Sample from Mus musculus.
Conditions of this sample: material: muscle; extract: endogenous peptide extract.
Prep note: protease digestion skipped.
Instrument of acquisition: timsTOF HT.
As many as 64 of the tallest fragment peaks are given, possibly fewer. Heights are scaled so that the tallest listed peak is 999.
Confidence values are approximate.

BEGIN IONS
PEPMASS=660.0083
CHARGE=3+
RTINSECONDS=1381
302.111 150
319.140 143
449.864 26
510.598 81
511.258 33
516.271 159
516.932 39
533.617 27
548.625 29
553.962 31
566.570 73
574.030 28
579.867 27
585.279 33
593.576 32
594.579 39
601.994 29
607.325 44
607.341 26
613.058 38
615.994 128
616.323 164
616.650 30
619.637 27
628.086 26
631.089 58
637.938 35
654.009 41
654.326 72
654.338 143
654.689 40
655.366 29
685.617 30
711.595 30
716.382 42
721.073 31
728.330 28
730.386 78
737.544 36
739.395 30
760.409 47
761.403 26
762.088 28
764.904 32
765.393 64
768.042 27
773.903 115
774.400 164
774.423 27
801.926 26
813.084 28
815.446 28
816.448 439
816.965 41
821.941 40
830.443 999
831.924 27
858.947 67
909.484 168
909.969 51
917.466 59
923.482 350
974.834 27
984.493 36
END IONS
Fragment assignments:
y2 +WN: 319.14
b12(2+): 730.39
b13(2+) +S: 773.90
b14(2+) +L: 830.44
b15(2+) +W: 923.48
y2-NH3: 302.11
y14-NH3(2+): 858.95
b13-H2O(2+): 764.90
b13-NH3(2+): 765.39
precursor-H2O(3+): 654.01
b13(2+) M+1: 774.40
Candidate: (ac)-TTHRLVMVRHGESLWN
Confidence: probable, 90%
Alternative assignments: none
Mods: acetylation on the N-terminus
Monoisotopic mass: 1977.0003 Da
Bond coverage: 4 of 15
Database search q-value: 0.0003
Protein: Phosphoglycerate mutase 2 (Pgam2, O70250)
Measured neutral mass: 1977.003 Da